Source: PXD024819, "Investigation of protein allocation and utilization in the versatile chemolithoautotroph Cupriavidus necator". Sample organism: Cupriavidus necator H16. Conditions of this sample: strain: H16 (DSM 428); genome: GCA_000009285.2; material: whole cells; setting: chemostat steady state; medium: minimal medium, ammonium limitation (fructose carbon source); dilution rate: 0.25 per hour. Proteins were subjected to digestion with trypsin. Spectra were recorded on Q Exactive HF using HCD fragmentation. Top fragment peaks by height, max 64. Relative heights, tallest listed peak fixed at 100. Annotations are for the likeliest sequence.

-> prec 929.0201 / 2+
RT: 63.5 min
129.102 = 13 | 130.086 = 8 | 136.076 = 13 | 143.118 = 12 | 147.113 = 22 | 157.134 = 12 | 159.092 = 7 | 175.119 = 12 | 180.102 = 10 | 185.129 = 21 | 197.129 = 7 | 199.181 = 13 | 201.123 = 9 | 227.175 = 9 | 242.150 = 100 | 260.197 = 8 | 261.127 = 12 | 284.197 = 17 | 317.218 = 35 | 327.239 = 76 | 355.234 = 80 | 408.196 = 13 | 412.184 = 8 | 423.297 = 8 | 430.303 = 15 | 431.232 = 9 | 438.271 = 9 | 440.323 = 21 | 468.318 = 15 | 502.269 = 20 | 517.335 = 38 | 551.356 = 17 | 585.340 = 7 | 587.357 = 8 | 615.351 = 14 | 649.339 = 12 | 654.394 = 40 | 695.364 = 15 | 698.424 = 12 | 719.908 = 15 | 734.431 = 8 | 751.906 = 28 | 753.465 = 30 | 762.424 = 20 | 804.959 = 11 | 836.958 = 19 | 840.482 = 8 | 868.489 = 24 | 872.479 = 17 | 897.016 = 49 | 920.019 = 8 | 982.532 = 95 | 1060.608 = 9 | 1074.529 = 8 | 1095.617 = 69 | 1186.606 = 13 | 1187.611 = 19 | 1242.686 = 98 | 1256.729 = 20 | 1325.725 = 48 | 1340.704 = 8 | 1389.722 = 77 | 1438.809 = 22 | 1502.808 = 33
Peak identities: 147.113: y1 +K, 260.197: y2 +L, 317.218: y3 +G, 430.303: y4 +L, 517.335: y5 +S, 654.394: y6 +H, 753.465: y7 +V, 868.489: y8 +D, 982.532: y9 +N, 1095.617: y10 +I, 1242.686: y11 +F, 1389.722: y12 +M(+15.99), 695.364: y12^2+, 1502.808: y13 +L, 751.906: y13^2+, 836.958: y15^2+ +GL, 872.479: y16^2+ +A, 185.129: b2 +IA, 242.150: b3 +G, 355.234: b4 +L, 468.318: b5 +L, 615.351: b6 +M(+15.99), 762.424: b7 +F, 1340.704: b12, 129.102: y1-18, 130.086: y1-17, 1325.725: y12-64, 1438.809: y13-64, 719.908: y13-64^2+, 804.959: y15-64^2+, 840.482: y16-64^2+, 551.356: b6-64, 698.424: b7-64, 157.134: a2, 327.239: a4, 440.323: a5, 587.357: a6, 734.431: a7, 897.016: parent-64^2+, 920.019: parent-18^2+, 199.181: int LL-28, 201.123: int SL, 227.175: int LL, 261.127: int LM(+15.99), 284.197: int GLL, 408.196: int LM(+15.99)F, 431.232: int GLLM(+15.99)
Assignment: IAGLLM(+15.99)FINDVHSLGLK
Probability correct: 99%
Calculated mass: 1856.0230 Da
Precursor error: +1.4 ppm
Protein match: ABC transporter substrate-binding protein (H16_A3660, Q0K5K4)
Residues: 252-268
Observed mass: 1856.026 Da